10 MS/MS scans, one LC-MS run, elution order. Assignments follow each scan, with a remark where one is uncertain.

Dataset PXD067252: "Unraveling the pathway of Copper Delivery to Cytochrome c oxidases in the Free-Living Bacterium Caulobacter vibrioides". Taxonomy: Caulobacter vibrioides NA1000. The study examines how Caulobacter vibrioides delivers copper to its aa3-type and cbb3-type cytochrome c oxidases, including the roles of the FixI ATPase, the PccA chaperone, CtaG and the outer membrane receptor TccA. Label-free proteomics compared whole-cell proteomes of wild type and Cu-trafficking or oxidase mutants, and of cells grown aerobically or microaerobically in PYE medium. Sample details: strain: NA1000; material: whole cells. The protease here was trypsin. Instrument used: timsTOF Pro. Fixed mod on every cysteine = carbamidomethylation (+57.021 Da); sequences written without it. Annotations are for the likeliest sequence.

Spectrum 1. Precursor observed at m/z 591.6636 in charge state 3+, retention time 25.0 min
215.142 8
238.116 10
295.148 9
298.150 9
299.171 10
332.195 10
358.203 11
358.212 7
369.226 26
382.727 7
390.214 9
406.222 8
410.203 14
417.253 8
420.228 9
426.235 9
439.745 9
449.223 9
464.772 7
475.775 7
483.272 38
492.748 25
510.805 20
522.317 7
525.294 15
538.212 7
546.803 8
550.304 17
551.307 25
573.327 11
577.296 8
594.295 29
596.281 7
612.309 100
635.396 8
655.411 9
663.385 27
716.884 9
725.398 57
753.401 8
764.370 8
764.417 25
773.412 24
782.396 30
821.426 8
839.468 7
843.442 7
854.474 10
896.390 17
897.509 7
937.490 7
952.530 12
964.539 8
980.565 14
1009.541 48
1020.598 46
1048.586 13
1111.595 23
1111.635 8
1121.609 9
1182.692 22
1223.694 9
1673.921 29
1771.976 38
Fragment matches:
- y3, 369.226
- y4, 483.272
- y5, 612.309
- y6, 725.398
- y9, 952.530
- y10, 1009.541
- y12, 1223.694
- y16++, 773.412
- y17, 1673.921
- b6, 550.304
- b7, 663.385
- b7++, 332.195
- b8++, 382.727
- b10++, 439.745
- b12, 1048.586
- y5-H2O, 594.295
- y5-NH3++, 298.150
- y11-H2O++, 546.803
- y16-H2O++, 764.417
- a6, 522.317
- a7, 635.396
- a12, 1020.598
Top candidate: VKGGAHITGGGLIENPPR
Probability correct: 0.99
Formula: C77H129N25O23 | Theoretical neutral mass: 1771.9693 Da | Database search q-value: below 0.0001 | Protein: Phosphoribosylformylglycinamidine cyclo-ligase (purM, A0A0H3C924) | Stretches of unproven order: G3-H6, G11-L12, P16-R18

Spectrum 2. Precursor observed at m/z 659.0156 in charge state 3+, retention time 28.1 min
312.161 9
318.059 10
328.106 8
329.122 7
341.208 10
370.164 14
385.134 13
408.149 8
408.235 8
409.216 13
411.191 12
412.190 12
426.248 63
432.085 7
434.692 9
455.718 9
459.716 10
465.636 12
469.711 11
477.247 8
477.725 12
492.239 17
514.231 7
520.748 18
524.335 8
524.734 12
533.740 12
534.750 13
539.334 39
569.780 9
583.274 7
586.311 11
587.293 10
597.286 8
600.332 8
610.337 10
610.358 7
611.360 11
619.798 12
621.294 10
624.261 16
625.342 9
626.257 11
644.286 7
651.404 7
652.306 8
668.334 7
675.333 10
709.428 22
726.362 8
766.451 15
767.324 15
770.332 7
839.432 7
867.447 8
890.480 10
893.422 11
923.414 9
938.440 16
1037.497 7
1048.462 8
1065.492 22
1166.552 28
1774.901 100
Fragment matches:
- y4, 426.248
- y5, 539.334
- y6, 610.358
- y7, 709.428
- y8, 766.451
- y18++, 839.432
- y19, 1774.901
- b12++, 569.780
- y3-NH3, 312.161
- y4-H2O, 408.235
- y4-NH3, 409.216
- internal-PDDG, 385.134
Top candidate: TVPDDGKEPAGAAGVALPPGR
Probability correct: 0.90
Formula: C85H139N25O29 | Theoretical neutral mass: 1974.0171 Da | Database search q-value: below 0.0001 | Protein: peptidoglycan lytic exotransglycosylase (CCNA_03856, A0A0H3CDC9) | Stretches of unproven order: T1-V2, D4-A12, P18-R21

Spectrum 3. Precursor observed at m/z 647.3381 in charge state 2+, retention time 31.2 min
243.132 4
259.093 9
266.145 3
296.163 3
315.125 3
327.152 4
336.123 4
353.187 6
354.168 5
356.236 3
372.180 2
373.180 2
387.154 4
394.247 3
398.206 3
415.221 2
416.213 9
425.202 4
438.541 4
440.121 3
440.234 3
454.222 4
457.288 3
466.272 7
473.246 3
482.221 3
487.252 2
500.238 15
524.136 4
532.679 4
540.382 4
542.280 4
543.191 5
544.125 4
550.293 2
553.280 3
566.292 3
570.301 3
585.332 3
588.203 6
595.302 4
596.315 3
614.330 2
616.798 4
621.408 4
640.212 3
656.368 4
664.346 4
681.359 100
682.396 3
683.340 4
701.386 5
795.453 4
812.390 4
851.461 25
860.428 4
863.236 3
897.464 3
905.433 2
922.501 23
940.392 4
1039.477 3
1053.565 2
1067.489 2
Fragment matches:
- y4, 416.213
- y5, 487.252
- y7, 681.359
- y9, 851.461
- y10, 922.501
- b2, 259.093
- b3, 372.180
- b5, 500.238
- y4-H2O, 398.206
- y6-H2O, 566.292
- b3-H2O, 354.168
- b4-H2O, 425.202
- b5-H2O, 482.221
- b6-H2O, 595.302
- internal-EI, 243.132
Top candidate: EEIAGLPPAPDGK
Probability correct: 0.99
Formula: C57H92N14O20 | Theoretical neutral mass: 1292.6612 Da | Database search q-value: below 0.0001 | Protein: Methylenetetrahydrofolate--tRNA-(uracil-5-)-methyltransferase TrmFO (trmFO, Q9A566) | Stretches of unproven order: P10-K13

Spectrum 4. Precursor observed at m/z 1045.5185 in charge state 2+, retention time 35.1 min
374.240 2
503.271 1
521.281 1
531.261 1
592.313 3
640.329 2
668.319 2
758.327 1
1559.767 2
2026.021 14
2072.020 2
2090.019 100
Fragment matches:
- y4, 374.240
- y5, 521.281
- y6, 592.313
- y16, 1559.767
- b6, 531.261
- b7, 668.319
- a7, 640.329
- p, 2090.019
Top candidate: GMTVAAHGSTFGGNPLAM[Oxidation]AVGK
Probability correct: 0.60

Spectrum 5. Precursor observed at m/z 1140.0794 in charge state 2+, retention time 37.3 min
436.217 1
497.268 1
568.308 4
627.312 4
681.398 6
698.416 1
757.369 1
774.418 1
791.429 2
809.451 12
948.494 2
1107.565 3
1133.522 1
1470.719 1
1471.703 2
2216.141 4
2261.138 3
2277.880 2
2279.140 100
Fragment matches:
- y5, 627.312
- y13, 1470.719
- y17++, 948.494
- b5, 497.268
- b6, 568.308
- b7, 681.398
- b8, 809.451
- b8-H2O, 791.429
- p, 2279.140
Top candidate: APNTIALQPGM[Oxidation]IVSNEPGYYK
Probability correct: 0.90
Formula: C102H159N25O32S | Theoretical neutral mass: 2278.1304 Da | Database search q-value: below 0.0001 | Protein: Xaa-pro aminopeptidase (CCNA_01593, A0A0H3C8H0) | Stretches of unproven order: A1-T4, P9-E16, P17-K21

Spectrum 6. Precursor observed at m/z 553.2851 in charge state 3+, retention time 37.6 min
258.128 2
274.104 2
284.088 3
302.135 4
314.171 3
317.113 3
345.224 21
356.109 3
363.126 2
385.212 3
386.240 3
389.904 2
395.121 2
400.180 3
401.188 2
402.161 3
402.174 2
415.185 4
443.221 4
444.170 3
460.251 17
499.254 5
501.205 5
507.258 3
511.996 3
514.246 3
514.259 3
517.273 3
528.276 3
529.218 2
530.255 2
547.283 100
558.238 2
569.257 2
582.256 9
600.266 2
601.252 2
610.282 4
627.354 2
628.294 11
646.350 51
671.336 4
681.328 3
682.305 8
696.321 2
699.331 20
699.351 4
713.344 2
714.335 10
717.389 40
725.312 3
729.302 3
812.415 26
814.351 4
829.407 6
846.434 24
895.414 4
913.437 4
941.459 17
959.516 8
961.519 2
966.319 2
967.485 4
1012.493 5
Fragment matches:
- y3, 345.224
- y4, 460.251
- y5, 547.283
- y6, 646.350
- y7, 717.389
- y8, 846.434
- y9, 959.516
- b5, 499.254
- b6, 628.294
- b7, 699.331
- b8, 812.415
- b9, 941.459
- b10, 1012.493
- y4-NH3, 443.221
- y5-NH3, 530.255
- y8-NH3, 829.407
- b6-H2O, 610.282
- b7-NH3, 682.305
- a7, 671.336
- internal-SDA, 274.104
- internal-VSD, 302.135
- internal-EAL, 314.171
- internal-VGQD, 400.180
- internal-QDEA, 444.170
Top candidate: VVGQDEALEAVSDAVR
Probability correct: 0.99
Formula: C69H116N20O27 | Theoretical neutral mass: 1656.8319 Da | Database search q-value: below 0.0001 | Protein: Chaperone protein ClpB (clpB, Q9A9T4) | Stretches of unproven order: V1-D5, A14-R16

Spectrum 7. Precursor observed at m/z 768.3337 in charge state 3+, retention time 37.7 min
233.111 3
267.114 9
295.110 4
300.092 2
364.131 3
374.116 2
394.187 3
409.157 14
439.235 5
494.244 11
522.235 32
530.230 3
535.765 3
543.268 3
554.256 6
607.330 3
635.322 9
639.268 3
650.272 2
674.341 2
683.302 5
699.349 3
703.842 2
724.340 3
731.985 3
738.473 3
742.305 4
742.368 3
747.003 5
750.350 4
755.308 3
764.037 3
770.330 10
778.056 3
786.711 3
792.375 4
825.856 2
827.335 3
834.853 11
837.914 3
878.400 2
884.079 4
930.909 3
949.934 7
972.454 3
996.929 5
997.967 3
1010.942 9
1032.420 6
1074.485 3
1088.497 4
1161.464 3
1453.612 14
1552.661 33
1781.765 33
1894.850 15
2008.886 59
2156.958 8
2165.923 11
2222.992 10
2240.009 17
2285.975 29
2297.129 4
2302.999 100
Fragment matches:
- y3, 439.235
- y4, 554.256
- y5, 683.302
- y6, 770.330
- y8, 1032.420
- y9, 1161.464
- y14++, 834.853
- y15, 1781.765
- y16, 1894.850
- y17, 2008.886
- b2, 295.110
- b3, 409.157
- b4, 522.235
- b5, 635.322
- b6, 750.350
- a2, 267.114
- a4, 494.244
- a5, 607.330
- p-CH4SO+++, 747.003
- p, 2302.999
Top candidate: M[Oxidation]FNLLDTPGHEDFSEDTYR
Probability correct: 0.99
Formula: C100H143N25O36S | Theoretical neutral mass: 2301.9848 Da | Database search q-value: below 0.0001 | Protein: Peptide chain release factor 3 (prfC, A0A0H3C769) | Stretches of unproven order: M1-F2, T7-H10, D12-F13, T17-R19

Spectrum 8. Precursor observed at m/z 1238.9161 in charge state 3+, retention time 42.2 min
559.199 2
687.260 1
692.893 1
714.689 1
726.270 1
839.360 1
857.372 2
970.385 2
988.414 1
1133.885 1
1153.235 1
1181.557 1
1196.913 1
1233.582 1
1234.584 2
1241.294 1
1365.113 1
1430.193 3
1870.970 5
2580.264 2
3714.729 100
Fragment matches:
- y12++, 692.893
- y16, 1870.970
- y23, 2580.264
- y31+++, 1133.885
- b6, 559.199
- b7, 687.260
- b9, 857.372
- b10, 988.414
- b8-H2O, 726.270
- b9-H2O, 839.360
- b10-H2O, 970.385
- p, 3714.729
Top candidate: EEGAGDQGIMFGYASTETPELM[Oxidation]PATLQYSHNILK
Probability correct: 0.60

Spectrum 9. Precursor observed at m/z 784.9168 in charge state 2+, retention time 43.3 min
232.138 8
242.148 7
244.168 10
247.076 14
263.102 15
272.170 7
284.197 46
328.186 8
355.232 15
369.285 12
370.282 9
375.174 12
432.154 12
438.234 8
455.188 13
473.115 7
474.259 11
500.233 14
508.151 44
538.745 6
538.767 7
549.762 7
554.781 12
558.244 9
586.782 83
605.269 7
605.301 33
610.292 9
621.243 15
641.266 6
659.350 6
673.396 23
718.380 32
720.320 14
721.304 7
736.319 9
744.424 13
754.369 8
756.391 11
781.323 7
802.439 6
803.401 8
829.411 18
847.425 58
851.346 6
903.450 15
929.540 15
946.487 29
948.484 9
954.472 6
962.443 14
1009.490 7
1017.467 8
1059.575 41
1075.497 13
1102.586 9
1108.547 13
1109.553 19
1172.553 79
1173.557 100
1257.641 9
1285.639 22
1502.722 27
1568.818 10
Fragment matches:
- y2, 272.170
- y5, 718.380
- y8, 903.450
- y10, 1075.497
- y11, 1172.553
- y11++, 586.782
- y12, 1285.639
- b3, 284.197
- y7-NH3, 829.411
- y11-CH4SO, 1108.547
- y11-CH4SO++, 554.781
- p, 1568.818
- internal-PGDGGA, 455.188
- y11 iso1, 1173.557
Top candidate: LGLIPGDGGAWLM[Oxidation]PR
Probability correct: 0.90
Formula: C71H113N19O19S | Theoretical neutral mass: 1567.8181 Da | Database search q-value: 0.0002 | Protein: 3-hydroxybutyryl-CoA dehydratase (CCNA_02658, A0A0H3CCN9) | Stretches of unproven order: L1-L3, G6-D7, G8-A10, W11-M13, P14-R15
Probably co-isolated: DMGGM[Oxidation]LVELMETPK (2+, m/z 783.87): y2 244.168, b2 247.076, y4 474.259, b5 508.151, y5 605.301, y7 847.425, y8 946.487, y9 1059.575

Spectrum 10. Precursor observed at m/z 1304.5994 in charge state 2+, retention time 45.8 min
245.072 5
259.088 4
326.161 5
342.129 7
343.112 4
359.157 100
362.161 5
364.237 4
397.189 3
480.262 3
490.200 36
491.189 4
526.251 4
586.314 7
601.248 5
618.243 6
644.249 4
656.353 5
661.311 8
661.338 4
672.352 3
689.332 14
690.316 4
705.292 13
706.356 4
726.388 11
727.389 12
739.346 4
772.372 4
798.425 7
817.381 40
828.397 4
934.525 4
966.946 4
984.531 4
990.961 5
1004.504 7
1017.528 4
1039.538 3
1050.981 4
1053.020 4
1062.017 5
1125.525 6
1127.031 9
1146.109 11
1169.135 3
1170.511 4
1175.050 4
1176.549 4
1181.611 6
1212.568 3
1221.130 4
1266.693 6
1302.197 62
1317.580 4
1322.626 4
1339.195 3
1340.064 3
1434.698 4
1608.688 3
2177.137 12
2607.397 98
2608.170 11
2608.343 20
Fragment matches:
- y3, 359.157
- y4, 490.200
- y6, 705.292
- b7, 689.332
- b8, 817.381
- y2-NH3, 245.072
- y3-NH3, 342.129
- a7, 661.338
Top candidate: GNVPSAYQPSFAELEEALSQMPNE
Probability correct: 0.90
Formula: C113H170N28O41S | Theoretical neutral mass: 2607.1799 Da | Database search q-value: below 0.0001 | Protein: Chemotaxis motA protein (motA, A0A0H3C5K4) | Stretches of unproven order: G1-Y7, P9-L18, S19-Q20, P22-E24